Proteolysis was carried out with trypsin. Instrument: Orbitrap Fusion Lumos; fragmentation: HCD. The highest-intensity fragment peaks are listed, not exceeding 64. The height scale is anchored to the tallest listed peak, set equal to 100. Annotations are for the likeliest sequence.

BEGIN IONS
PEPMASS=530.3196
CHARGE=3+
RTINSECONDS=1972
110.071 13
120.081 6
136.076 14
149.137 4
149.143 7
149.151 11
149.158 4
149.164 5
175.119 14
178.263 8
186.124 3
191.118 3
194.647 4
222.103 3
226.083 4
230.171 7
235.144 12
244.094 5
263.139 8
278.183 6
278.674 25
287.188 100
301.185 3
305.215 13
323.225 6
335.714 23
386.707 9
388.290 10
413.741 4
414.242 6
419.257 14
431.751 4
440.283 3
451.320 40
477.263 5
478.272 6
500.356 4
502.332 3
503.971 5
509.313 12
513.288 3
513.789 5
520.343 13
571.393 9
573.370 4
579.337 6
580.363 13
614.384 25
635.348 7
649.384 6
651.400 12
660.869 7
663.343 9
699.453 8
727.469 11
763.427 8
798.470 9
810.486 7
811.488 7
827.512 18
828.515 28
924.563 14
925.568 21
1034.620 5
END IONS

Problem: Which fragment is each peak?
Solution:
451.320 → y1
614.384 → y2
727.469 → y3
520.343 → b2
649.384 → b3
763.427 → b4
431.751 → b5 2+
502.332 → b2-H2O
136.076 → imm(Y)
305.215 → tag ion

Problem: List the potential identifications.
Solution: SK[+304.2071]ENVLYK[+304.2071]
Confidence in the match: 0.90
Runners-up: -

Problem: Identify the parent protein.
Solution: 26S proteasome regulatory subunit 4 (Psmc1, P62192), residues 422 to 429.

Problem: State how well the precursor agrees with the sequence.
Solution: A theoretical m/z of 530.3233 puts the error at -7.0 ppm.

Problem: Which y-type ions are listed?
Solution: y1, y2 and y3.

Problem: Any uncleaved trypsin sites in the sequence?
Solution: 1 skipped, after K2.